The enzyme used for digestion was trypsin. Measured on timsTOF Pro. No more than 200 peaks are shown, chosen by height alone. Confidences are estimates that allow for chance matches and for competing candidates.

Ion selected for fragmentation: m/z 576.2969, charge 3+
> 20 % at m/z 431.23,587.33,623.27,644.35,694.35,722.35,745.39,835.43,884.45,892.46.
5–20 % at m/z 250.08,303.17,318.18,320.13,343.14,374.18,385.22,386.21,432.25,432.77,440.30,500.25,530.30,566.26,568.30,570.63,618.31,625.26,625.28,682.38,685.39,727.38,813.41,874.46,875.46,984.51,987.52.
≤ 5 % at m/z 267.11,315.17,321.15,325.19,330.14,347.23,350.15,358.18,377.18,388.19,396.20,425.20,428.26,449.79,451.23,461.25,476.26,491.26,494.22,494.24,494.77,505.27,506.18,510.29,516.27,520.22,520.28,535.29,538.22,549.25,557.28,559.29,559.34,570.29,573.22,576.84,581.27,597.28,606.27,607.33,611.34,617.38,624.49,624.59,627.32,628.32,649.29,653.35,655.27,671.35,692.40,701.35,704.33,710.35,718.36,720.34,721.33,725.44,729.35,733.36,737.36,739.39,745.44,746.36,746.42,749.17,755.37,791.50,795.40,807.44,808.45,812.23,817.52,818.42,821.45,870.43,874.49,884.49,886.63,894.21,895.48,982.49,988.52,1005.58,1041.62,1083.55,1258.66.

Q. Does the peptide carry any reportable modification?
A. Negative.

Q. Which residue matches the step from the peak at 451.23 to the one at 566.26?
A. Measured gap 115.03 versus residue mass 115.03: a match to aspartate (D).

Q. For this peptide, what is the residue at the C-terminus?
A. That is arginine (R).

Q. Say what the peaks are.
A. 267.11 -> b2+; 303.17 -> y3+; 315.17 -> TGGV internal; 320.13 -> b3-H2O+; 431.23 -> y4+; 451.23 -> b4+; 530.30 -> y5+; 566.26 -> b5+; 570.29 -> precursor-H2O+++; 570.63 -> precursor-NH3+++; 587.33 -> y6+; 623.27 -> b6+; 627.32 -> y7-NH3+; 644.35 -> y7+; 694.35 -> a7+; 704.33 -> b7-H2O+; 722.35 -> b7+; 727.38 -> y8-H2O+; 745.39 -> y8+; 795.40 -> y16++; 835.43 -> b8+; 874.46 -> y9-H2O+; 875.46 -> y9-H2O+ isotope; 892.46 -> y9+; 982.49 -> b9+; 987.52 -> y10-H2O+; 988.52 -> y10-H2O+ isotope; 1083.55 -> b10+; 1258.66 -> y13-H2O+

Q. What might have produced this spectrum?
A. HEALDGVLFTGGVQAGR, probability 99%